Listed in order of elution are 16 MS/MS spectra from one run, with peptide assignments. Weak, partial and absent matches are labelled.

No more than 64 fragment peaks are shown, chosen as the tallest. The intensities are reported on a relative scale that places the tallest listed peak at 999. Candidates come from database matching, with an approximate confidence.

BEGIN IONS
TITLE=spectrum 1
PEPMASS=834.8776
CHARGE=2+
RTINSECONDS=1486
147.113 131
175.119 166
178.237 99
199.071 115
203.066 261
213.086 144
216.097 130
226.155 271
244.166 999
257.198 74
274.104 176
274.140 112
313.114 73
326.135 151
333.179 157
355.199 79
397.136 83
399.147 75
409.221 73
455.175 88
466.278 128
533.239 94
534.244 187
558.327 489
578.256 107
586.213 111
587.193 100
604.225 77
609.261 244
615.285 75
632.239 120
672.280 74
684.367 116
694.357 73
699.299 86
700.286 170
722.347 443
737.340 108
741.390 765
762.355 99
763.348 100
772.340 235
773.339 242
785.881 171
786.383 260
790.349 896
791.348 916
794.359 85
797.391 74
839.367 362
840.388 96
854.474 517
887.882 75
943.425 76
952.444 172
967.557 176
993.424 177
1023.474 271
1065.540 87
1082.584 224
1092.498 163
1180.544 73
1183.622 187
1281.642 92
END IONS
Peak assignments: y1+ +K 147.113, y3+ +GE 333.179, y5+ +PK 558.327, y8+ +GGS[Phospho] 839.367, y9+ +I 952.444, y10+ +L 1065.540, y11+ +D 1180.544, y15++ 791.348, b2+ +SD 203.066, b3+ +A 274.104, b6+ +NTD 604.225, y7-H3PO4+ 684.367, y8-H3PO4+ 741.390, y9-H3PO4+ 854.474, y10-H3PO4+ 967.557, y11-H3PO4+ 1082.584, y12-H3PO4+ 1183.622, b6-H2O+ 586.213, b6-NH3+ 587.193, b7-H2O+ 699.299, b7-NH3+ 700.286, prec-H3PO4++ 785.881, int(NT) 216.097, int(PK) 226.155, prec-H3PO4++ 13C 786.383
Proposed peptides: {"SDANTDLIGGS[Phospho]PKGEK": 0.99}
Chemical formula: C65H110N19O30P | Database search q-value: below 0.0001 | Taxon: Mus musculus

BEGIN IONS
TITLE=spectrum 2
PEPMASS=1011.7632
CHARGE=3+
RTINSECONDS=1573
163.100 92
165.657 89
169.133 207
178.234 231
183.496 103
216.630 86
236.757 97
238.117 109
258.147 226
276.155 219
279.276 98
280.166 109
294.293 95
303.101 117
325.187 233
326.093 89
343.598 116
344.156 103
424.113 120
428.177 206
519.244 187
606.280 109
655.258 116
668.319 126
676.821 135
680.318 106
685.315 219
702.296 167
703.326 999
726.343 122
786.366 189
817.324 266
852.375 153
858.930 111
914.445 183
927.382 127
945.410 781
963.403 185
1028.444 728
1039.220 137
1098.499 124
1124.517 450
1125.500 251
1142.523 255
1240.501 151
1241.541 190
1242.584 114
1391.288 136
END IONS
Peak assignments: y2+ +EK 276.155, y5+ +GAD 519.244, y6+ +S 606.280, y7+ +P 703.326, y12+ 1240.501, b2+ +[Acetyl]-ME 303.101, b6+ 702.296, b7+ +D 817.324, b8+ +K 945.410, y2-H2O+ 258.147, y7-H2O+ 685.315, y8-H3PO4+ 786.366, y12-H3PO4+ 1142.523, b8-H2O+ 927.382, b9-H3PO4+ 1028.444, b10-H3PO4+ 1125.500, b12-H3PO4++ 676.821, int(PVQ) 325.187, int(QSQ) 344.156, int(PSGAD) 428.177
Proposed peptides: {"[Acetyl]-MEEGGRDKT[Phospho]PVQSQQPSATT[Phospho]PSGADEK": 0.65, "[Acetyl]-MEEGGRDKTPVQS[Phospho]QQPSATT[Phospho]PSGADEK": 0.20}
Same sequence; the site is what is uncertain.
Taxon: Mus musculus

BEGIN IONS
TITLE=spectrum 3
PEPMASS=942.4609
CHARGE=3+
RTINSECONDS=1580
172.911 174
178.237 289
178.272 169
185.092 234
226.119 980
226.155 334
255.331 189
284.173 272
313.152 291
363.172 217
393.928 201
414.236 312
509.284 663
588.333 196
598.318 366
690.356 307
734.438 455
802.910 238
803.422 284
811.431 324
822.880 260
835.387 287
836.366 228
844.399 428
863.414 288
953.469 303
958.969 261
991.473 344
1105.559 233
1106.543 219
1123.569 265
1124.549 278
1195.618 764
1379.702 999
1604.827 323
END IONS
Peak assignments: y2+ +HK 284.173, y4+ +PQ 509.284, y6+ +PK 734.438, y10+ 1195.618, y10++ 598.318, y12+ +PS 1379.702, y12++ 690.356, y14+ +PQ 1604.827, y14++ 802.910, y17++ +PQS 958.969, b4+ 414.236, b8-H3PO4+ 811.431, b11-H3PO4+ 1123.569, int(SP) 185.092, int(PQ) 226.119, int(PK) 226.155, int(PQS) 313.152
Proposed peptides: {"AVKDTLS[Phospho]NPQSPQPSPYNSPKPQHK": 0.50, "AVKDT[Phospho]LSNPQSPQPSPYNSPKPQHK": 0.30, "AVKDTLSNPQS[Phospho]PQPSPYNSPKPQHK": 0.10}
Same sequence; the site is what is uncertain.
Taxon: Mus musculus

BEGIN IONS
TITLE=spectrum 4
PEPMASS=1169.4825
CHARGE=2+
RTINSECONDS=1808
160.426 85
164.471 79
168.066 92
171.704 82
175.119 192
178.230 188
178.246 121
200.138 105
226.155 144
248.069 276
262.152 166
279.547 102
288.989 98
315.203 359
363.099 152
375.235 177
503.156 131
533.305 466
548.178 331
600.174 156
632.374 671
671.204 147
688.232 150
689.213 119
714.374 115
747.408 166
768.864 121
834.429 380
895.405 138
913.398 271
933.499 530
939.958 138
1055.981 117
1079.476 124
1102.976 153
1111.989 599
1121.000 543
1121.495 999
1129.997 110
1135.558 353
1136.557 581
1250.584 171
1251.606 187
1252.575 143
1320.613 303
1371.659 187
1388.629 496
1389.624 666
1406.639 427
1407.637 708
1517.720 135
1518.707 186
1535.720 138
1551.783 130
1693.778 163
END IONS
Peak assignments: y1+ +R 175.119, y2+ +S 262.152, y3+ +I 375.235, y5+ +SA 533.305, y6+ +V 632.374, y7+ +D 747.408, y8+ +S 834.429, y9+ +V 933.499, y11+ +SD 1135.558, y12+ +D 1250.584, b2+ +SC[Carbamidomethyl] 248.069, b3+ +D 363.099, b5+ +NA 548.178, y14-H3PO4+ 1406.639, b7-H2O+ 688.232, b7-NH3+ 689.213, y14-H3PO4+ 13C 1407.637
Proposed peptides: {"SC[Carbamidomethyl]DNASAKSS[Phospho]DSDVSDVSAISR": 0.75, "SC[Carbamidomethyl]DNASAKS[Phospho]SDSDVSDVSAISR": 0.25}
Same sequence; the site is what is uncertain.
Taxon: Mus musculus

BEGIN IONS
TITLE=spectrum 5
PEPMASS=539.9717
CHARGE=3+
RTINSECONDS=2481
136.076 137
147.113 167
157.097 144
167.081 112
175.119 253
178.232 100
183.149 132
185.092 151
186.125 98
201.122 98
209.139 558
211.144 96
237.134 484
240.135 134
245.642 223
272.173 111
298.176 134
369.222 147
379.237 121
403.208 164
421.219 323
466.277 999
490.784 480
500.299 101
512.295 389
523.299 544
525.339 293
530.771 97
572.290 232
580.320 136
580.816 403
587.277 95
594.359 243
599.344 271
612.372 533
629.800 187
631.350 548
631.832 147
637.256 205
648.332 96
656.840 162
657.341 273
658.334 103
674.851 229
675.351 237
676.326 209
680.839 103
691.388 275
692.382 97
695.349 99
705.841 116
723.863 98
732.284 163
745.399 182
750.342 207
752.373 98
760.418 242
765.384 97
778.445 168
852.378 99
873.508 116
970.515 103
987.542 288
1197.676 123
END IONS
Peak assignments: y1+ +K 147.113, y6+ 760.418, y7+ +L 873.508, y10+ +PLN 1197.676, y10++ 599.344, y12++ +PS 691.388, b2+ +HV 237.134, b4+ +PS 421.219, b6+ +PL 631.350, b7+ +N 745.399, b4-H2O+ 403.208, a2+ 209.139, int(SPL) 298.176
Proposed peptides: {"HVPSPLNLEEVQKK": 0.99}
Chemical formula: C72H120N20O22 | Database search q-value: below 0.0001 | Taxon: Mus musculus

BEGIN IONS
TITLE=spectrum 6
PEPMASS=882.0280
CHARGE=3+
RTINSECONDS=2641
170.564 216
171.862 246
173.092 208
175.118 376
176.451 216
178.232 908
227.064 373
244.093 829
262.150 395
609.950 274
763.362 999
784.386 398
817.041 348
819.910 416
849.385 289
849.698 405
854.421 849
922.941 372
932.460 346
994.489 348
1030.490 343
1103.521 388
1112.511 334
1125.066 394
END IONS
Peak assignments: y1+ +R 175.118, y2+ +S 262.150, y12++ 763.362, y13++ +L 819.910, b2+ +DQ 244.093, y14-H3PO4++ 854.421, y15-H3PO4++ 922.941, b2-NH3+ 227.064
Proposed peptides: {"DQFGS[Phospho]SHS[Phospho]LPEVQQHMREESR": 0.55, "DQFGSS[Phospho]HS[Phospho]LPEVQQHMREESR": 0.35}
Same sequence; the site is what is uncertain.
Taxon: Mus musculus

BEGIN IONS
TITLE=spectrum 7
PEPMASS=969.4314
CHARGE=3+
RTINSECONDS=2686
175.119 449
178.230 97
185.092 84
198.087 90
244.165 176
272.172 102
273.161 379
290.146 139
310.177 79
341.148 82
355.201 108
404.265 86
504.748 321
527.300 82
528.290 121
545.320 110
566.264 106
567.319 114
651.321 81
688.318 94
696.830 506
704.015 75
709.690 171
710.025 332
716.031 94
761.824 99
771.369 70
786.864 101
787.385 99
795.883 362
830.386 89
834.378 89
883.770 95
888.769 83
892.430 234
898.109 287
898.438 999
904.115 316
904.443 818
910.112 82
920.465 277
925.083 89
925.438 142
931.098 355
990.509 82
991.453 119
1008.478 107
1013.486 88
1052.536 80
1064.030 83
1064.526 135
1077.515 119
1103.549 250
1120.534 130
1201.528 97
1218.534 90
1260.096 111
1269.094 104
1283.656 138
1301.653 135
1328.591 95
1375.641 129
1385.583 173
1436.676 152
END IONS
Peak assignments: y1+ +R 175.119, y2+ +D 290.146, y4+ +VR 545.320, y4++ 273.161, y8+ 1008.478, y8++ 504.748, y12++ 696.830, y14++ +PT 795.883, y4-H2O+ 527.300, y4-NH3+ 528.290, y6-NH3+ 771.369, y8-NH3+ 991.453, y12-NH3++ 688.318, y15-H3PO4++ 830.386, y19-H3PO4++ 1064.030, b2-H2O+ 198.087, b10-H2O++ 566.264, b23-H3PO4++ 1260.096, y19-H3PO4++ 13C 1064.526
Proposed peptides: {"QSLGES[Phospho]PRTLS[Phospho]PTPSAEGYQDVRDR": 0.45, "QS[Phospho]LGESPRTLS[Phospho]PTPSAEGYQDVRDR": 0.35, "another sequence or form": 0.20}
Same sequence; the site is what is uncertain.

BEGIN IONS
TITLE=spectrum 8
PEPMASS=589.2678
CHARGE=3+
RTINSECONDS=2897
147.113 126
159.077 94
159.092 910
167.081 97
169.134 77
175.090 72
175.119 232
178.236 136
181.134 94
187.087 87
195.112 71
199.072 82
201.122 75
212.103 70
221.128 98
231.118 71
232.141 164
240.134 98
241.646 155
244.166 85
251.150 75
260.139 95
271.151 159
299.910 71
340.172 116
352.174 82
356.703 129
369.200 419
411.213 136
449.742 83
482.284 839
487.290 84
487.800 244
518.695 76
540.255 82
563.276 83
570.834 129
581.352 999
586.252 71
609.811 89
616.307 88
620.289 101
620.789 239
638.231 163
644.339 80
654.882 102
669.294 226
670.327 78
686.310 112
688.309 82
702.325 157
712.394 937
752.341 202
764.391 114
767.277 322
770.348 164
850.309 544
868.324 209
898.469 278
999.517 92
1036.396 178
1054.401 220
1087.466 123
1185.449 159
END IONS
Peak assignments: y1+ +R 175.119, y2+ +G 232.141, y3+ +H 369.200, y4+ +I 482.284, y4++ 241.646, y5+ +V 581.352, y6+ +M 712.394, y6++ 356.703, y7+ +W 898.469, y7++ 449.742, y8+ +T 999.517, b2+ +RN 271.151, b5+ +S[Phospho]AE 638.231, b6+ +E 767.277, b7+ +T 868.324, b8+ +W 1054.401, b9+ +M 1185.449, y3-NH3+ 352.174, y10-NH3++ 620.789, b3-H3PO4+ 340.172, b4-H3PO4+ 411.213, b5-H3PO4+ 540.255, b6-H3PO4+ 669.294, b7-H3PO4+ 770.348, b7-H2O+ 850.309, b8-H2O+ 1036.396, b8-H2O++ 518.695, b9-H3PO4+ 1087.466, int(MV) 231.118, int(IH) 251.150, W immonium 159.092
Proposed peptides: {"RNS[Phospho]AEETWMVIHGR": 0.99}
Chemical formula: C71H113N24O25PS | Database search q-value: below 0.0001 | Taxon: Mus musculus

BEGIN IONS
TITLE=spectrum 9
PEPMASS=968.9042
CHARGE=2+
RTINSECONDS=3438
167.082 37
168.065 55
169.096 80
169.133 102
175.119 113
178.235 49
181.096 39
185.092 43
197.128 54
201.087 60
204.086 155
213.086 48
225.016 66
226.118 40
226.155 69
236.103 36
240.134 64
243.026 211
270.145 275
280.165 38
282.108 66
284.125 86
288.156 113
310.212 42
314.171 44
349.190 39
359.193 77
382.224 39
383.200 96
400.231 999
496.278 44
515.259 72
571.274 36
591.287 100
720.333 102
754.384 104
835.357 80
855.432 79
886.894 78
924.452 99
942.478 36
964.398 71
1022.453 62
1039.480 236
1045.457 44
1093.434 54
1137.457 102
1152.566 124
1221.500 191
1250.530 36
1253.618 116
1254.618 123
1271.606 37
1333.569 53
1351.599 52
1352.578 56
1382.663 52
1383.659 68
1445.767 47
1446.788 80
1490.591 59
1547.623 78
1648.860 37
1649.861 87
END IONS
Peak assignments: y1+ +R 175.119, y3+ +PQ 400.231, y4+ +D 515.259, b3+ +SSL 288.156, b4+ +A 359.193, y3-NH3+ 383.200, y7-H3PO4+ 754.384, y8-H3PO4+ 855.432, y10-H3PO4+ 1137.457, y12-H3PO4+ 1351.599, b3-H2O+ 270.145, b6-H2O+ 571.274, int(LAE) 314.171
Proposed peptides: {"SSLAETLDS[Phospho]TGS[Phospho]LDPQR": 0.70, "SSLAET[Phospho]LDSTGS[Phospho]LDPQR": 0.25}
Same sequence; the site is what is uncertain.
Taxon: Mus musculus

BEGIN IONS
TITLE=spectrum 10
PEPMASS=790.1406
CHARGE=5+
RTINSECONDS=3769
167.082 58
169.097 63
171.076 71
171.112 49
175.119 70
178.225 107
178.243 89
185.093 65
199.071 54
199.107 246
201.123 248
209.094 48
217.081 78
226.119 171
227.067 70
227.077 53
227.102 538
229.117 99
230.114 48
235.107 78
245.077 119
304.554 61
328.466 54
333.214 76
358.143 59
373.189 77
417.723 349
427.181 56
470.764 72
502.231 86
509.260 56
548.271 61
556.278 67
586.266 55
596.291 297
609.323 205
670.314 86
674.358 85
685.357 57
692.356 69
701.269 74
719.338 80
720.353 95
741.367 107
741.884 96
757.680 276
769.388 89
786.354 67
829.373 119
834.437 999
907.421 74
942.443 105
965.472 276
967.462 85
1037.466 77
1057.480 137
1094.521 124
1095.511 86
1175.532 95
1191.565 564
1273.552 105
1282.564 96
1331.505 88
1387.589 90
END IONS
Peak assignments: y3+ +SVK 333.214, y5+ +FE 609.323, y7+ +PQ 834.437, y7++ 417.723, y8+ +M 965.472, y9+ +E 1094.521, y10+ +P 1191.565, y10++ 596.291, b2+ +DL 229.117, b7+ 685.357, b9+ +QE 942.443, b10+ +D 1057.480, b12+ +ES 1273.552, b14+ +GG 1387.589, y6-NH3+ 720.353, b4-NH3++ 199.107, a2+ 201.123, int(PS-H2O) 167.082, int(GL) 171.112, int(PS) 185.093, int(ES-H2O) 199.071, int(ES) 217.081, int(PQ) 226.119, int(ED-H2O) 227.067, int(PE) 227.102, int(ED) 245.077, int(PEM) 358.143, int(PQF) 373.189, int(PQFE) 502.231
Proposed peptides: {"DLKGPSSQEDESGGLEDS[Phospho]PDRGAC[Carbamidomethyl]STPEMPQFESVK": 0.60, "DLKGPSSQEDESGGLEDSPDRGAC[Carbamidomethyl]ST[Phospho]PEMPQFESVK": 0.15, "DLKGPSSQEDESGGLEDSPDRGAC[Carbamidomethyl]S[Phospho]TPEMPQFESVK": 0.15}
Same sequence; the site is what is uncertain.
Taxon: Mus musculus

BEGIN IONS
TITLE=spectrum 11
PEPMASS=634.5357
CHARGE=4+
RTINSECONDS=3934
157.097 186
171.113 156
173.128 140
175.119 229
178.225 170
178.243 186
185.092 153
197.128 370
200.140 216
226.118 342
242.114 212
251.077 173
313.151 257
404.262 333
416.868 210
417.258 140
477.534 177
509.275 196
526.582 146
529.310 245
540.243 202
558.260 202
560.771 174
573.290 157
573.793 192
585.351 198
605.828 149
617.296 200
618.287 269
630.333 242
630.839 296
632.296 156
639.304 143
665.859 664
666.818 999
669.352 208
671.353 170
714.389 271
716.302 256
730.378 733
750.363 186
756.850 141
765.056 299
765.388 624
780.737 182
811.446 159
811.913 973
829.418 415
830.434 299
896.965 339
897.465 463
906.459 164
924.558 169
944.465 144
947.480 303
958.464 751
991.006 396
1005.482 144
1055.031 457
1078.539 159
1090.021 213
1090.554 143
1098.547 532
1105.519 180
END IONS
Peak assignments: y12+++ 477.534, b3+ +LRF 417.258, b5+ +PA 585.351, b6+ +E 714.389, b7+ +D 829.418, b8+ +E 958.464, b9+ +F 1105.519, y2-H2O+ 200.140, y10-H3PO4++ 560.771, y11-H3PO4++ 618.287, y12-H3PO4++ 666.818, b13-H3PO4++ 750.363
Proposed peptides: {"LRFPAEDEFPDLS[Phospho]SHNNHMAK": 0.65, "LRFPAEDEFPDLSS[Phospho]HNNHMAK": 0.25}
Same sequence; the site is what is uncertain.
Taxon: Mus musculus

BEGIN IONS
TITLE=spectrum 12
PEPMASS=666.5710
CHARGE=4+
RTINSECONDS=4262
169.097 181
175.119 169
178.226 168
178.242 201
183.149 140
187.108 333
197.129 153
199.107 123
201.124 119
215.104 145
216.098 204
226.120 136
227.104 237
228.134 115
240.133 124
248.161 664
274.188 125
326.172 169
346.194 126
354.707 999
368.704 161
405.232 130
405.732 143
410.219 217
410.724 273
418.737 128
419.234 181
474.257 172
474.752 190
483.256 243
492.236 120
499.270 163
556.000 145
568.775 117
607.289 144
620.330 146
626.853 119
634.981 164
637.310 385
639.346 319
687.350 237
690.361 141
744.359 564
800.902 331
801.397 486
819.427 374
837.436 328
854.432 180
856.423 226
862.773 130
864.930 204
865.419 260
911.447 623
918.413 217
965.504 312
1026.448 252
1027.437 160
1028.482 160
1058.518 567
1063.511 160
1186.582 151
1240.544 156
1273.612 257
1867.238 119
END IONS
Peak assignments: y2+ +TK 248.161, y4+ +ED 492.236, y5+ +K 620.330, y7+ +SF 854.432, y8+ +G 911.447, y9+ +F 1058.518, y10+ +Q 1186.582, y11+ +S 1273.612, y11++ 637.310, y13++ +DV 744.359, y14++ +I 800.902, y15++ +Q 864.930, y15-NH3++ 856.423, b7-H3PO4+ 639.346, b8-H3PO4++ 368.704, b9-H3PO4++ 419.234, b10-H3PO4+ 965.504, b10-H3PO4++ 483.256, b14-H3PO4++ 690.361, int(VS-H2O) 169.097, int(VS) 187.108, int(PT) 199.107, int(DV) 215.104, int(SQ) 216.098, int(LGG) 228.134, y14++ 13C 801.397
Proposed peptides: {"KLGGDVS[Phospho]PTQIDVSQFGSFKEDTK": 0.99}
Chemical formula: C113H180N29O43P | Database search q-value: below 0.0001 | Taxon: Mus musculus

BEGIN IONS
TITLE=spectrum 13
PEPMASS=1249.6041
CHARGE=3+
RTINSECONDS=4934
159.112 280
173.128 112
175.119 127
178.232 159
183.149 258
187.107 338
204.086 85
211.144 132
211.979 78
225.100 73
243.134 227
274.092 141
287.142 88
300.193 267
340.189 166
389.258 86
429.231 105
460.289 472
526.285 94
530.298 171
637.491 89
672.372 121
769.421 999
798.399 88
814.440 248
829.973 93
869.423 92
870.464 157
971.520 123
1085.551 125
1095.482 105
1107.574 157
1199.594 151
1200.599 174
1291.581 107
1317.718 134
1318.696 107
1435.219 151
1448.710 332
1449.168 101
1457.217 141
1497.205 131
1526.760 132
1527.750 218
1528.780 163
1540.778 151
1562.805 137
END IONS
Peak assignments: y1+ +R 175.119, y3+ +LT 389.258, y4+ +A 460.289, y6+ +PD 672.372, y7+ +P 769.421, y8+ +T 870.464, y9+ +T 971.520, y10+ +N 1085.551, y11+ +N 1199.594, y14+ +PTE 1526.760, b2+ +SV 187.107, b3+ +I 300.193, b4+ +E 429.231, b5+ +P 526.285, y15-H3PO4++ 798.399, y27-H3PO4++ 1457.217, y27-H2O++ 1497.205, b16-H3PO4++ 829.973, a2+ 159.112, int(PL-CO) 183.149, int(PL) 211.144, int(IE) 243.134, int(IEP) 340.189, y11+ 13C 1200.599
Proposed peptides: {"SVIEPLPVT[Phospho]PTRDVATSPIS[Phospho]PTENNTTPPDALTR": 0.35, "SVIEPLPVTPTRDVATS[Phospho]PIS[Phospho]PTENNTTPPDALTR": 0.25, "SVIEPLPVT[Phospho]PTRDVATS[Phospho]PISPTENNTTPPDALTR": 0.15, "SVIEPLPVTPTRDVAT[Phospho]SPIS[Phospho]PTENNTTPPDALTR": 0.05, "another sequence or form": 0.20}
Same sequence; the site is what is uncertain.

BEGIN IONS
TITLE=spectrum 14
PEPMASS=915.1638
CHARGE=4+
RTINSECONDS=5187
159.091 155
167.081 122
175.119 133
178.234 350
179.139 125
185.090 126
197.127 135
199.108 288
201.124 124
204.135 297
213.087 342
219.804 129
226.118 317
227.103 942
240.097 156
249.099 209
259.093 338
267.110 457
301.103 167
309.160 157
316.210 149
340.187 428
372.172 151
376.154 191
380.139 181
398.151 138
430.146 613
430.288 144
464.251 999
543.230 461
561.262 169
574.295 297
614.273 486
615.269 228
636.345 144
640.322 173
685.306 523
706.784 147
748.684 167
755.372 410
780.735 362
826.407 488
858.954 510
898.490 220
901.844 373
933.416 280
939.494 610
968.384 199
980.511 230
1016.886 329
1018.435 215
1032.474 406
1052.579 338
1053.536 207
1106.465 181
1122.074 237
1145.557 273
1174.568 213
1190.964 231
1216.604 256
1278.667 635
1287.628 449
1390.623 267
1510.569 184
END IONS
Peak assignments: y2+ +GK 204.135, y4+ +PY 464.251, y6+ +YQ 755.372, y7+ +A 826.407, y8+ +I 939.494, y9+ +I 1052.579, y11+ +PE 1278.667, b2+ +EH 267.110, b3+ +M 398.151, b17++ 1016.886, b2-H2O+ 249.099, b3-H2O+ 380.139, b15-H2O++ 901.844, int(PEI) 340.187, int(PDY) 376.154
Proposed peptides: {"EHMM[Oxidation]DGVTTRTFC[Carbamidomethyl]GT[Phospho]PDYIAPEIIAYQPYGK": 0.25, "EHMM[Oxidation]DGVT[Phospho]TRTFC[Carbamidomethyl]GTPDYIAPEIIAYQPYGK": 0.25, "EHMM[Oxidation]DGVTT[Phospho]RTFC[Carbamidomethyl]GTPDYIAPEIIAYQPYGK": 0.15, "EHMM[Oxidation]DGVTTRT[Phospho]FC[Carbamidomethyl]GTPDYIAPEIIAYQPYGK": 0.10, "another sequence or form": 0.25}
Same sequence; the site is what is uncertain.

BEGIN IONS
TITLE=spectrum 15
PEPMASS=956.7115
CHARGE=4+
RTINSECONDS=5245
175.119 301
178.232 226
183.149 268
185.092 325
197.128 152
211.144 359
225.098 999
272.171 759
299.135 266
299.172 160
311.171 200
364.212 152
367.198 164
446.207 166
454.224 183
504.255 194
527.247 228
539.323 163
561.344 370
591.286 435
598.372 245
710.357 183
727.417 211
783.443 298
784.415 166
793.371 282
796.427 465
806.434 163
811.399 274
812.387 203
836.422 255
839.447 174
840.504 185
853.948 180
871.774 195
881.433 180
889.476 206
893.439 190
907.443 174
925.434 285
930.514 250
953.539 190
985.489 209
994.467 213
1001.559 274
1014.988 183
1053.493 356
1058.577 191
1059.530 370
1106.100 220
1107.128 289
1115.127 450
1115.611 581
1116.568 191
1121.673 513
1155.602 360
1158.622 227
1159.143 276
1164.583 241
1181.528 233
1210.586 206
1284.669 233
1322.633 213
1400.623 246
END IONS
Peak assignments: y1+ +R 175.119, y2+ +P 272.171, y6+ 727.417, y6++ 364.212, y7+ +L 840.504, y10+ +PAL 1121.673, y10++ 561.344, b2+ +SH 225.098, b7+ 710.357, b8+ +T 811.399, b9+ +N 925.434, b10+ +Q 1053.493, b10++ 527.247, b11++ +Q 591.286, b26++ 1400.623, y20-NH3++ 1059.530, y22-NH3++ 1164.583, b5-H2O+ 504.255, b8-H2O+ 793.371, b9-H2O+ 907.443, b9-H2O++ 454.224, int(PI-CO) 183.149, int(PS) 185.092, int(PI) 211.144
Proposed peptides: {"SHPSLSTTNQQMS[Phospho]PIIQS[Phospho]VGSTSSSPALLGIREPR": 0.25, "SHPSLSTTNQQMS[Phospho]PIIQSVGSTSSS[Phospho]PALLGIREPR": 0.15, "SHPSLSTTNQQMS[Phospho]PIIQSVGS[Phospho]TSSSPALLGIREPR": 0.10, "SHPSLSTTNQQMS[Phospho]PIIQSVGSTS[Phospho]SSPALLGIREPR": 0.05, "another sequence or form": 0.45}
Same sequence; the site is what is uncertain.

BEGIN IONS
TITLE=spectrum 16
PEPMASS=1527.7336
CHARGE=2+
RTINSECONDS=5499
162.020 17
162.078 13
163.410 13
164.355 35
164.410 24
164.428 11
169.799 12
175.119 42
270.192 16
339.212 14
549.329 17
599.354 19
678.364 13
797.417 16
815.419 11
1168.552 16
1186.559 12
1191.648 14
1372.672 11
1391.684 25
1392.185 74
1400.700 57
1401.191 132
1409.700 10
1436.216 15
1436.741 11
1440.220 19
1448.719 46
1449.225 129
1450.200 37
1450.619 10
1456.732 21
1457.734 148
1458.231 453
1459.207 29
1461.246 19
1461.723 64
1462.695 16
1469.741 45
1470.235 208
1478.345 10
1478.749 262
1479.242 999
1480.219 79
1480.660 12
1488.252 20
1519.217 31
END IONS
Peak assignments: y1+ +R 175.119, y4+ +AFR 549.329, y5+ +E 678.364, y10+ 1191.648, b2+ +RL 270.192, b5+ +SLE 599.354, b7+ +SE 815.419, b11+ 1186.559, y12-NH3+ 1400.700, b3-H2O+ 339.212, b7-H2O+ 797.417, b11-H2O+ 1168.552, b27-H3PO4++ 1391.684, prec-H3PO4++ 1478.749, prec-NH3++ 1519.217, b27-H3PO4++ 13C 1392.185
Proposed peptides: {"RLSLESEGANEGAT[Phospho]AAPELSALEEAFRR": 0.50, "RLSLESEGANEGATAAPELS[Phospho]ALEEAFRR": 0.20, "RLSLES[Phospho]EGANEGATAAPELSALEEAFRR": 0.15, "another sequence or form": 0.15}
Same sequence; the site is what is uncertain.
Taxon: Mus musculus

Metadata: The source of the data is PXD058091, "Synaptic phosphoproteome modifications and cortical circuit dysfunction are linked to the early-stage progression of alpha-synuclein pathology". The origin of the sample is Mus musculus. The sample: strain: C57; material: sensorimotor cortex homogenate; treatment: monomeric alpha-synuclein (control); time: 3 months post-injection; extract: phosphopeptide enrichment (PolyMAC). Protein cleavage by trypsin. Acquired on Orbitrap Fusion Lumos with HCD.